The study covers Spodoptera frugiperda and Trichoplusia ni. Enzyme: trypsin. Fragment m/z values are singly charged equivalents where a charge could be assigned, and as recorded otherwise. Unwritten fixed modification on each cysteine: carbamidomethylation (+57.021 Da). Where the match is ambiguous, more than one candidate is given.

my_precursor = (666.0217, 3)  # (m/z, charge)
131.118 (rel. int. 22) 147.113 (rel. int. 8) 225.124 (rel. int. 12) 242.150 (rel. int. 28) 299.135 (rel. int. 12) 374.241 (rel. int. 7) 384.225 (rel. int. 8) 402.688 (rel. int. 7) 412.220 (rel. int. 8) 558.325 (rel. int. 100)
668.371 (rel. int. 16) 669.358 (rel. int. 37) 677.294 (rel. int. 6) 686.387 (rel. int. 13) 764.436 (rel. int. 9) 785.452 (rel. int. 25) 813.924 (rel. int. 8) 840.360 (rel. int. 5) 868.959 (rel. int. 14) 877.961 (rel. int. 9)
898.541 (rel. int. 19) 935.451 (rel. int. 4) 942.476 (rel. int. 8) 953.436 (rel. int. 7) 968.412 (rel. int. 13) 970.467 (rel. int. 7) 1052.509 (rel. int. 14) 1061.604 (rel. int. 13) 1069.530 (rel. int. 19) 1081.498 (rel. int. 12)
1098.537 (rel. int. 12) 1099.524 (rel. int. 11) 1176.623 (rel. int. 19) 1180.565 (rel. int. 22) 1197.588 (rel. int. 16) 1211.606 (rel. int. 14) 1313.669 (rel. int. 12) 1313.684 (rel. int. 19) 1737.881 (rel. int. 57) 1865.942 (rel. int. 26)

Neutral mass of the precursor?
1995.043 Da. Working: subtract the proton mass 1.00728 from the m/z, then multiply by 3.

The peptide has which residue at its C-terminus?
Lysine, symbol K.

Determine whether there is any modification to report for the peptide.
None to report.

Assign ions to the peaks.
| m/z | ion |
|---|---|
| 147.113 | y1 +K |
| 374.241 | y3 +NI |
| 558.325 | y5 +PS |
| 686.387 | y6 +Q |
| 785.452 | y7 +V |
| 898.541 | y8 +L |
| 1061.604 | y9 +Y |
| 1176.623 | y10 +D |
| 1313.684 | y11 +H |
| 813.924 | y14^2 +ALE |
| 877.961 | y15^2 +Q |
| 242.150 | b2 +IQ |
| 935.451 | b8 |
| 1098.537 | b9 +Y |
| 1211.606 | b10 +L |
| 668.371 | y6-18 |
| 669.358 | y6-17 |
| 384.225 | y7-18^2 |
| 1737.881 | y15-17 |
| 868.959 | y15-18^2 |
| 1865.942 | y16-17 |
| 225.124 | b2-17 |
| 1081.498 | b9-17 |
| 299.135 | int. PSN |
| 412.220 | int. VQPS |

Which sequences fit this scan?
IQQALEHDYLVQPSNIK
Probability: 99%

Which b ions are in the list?
b2, b8, b9 and b10.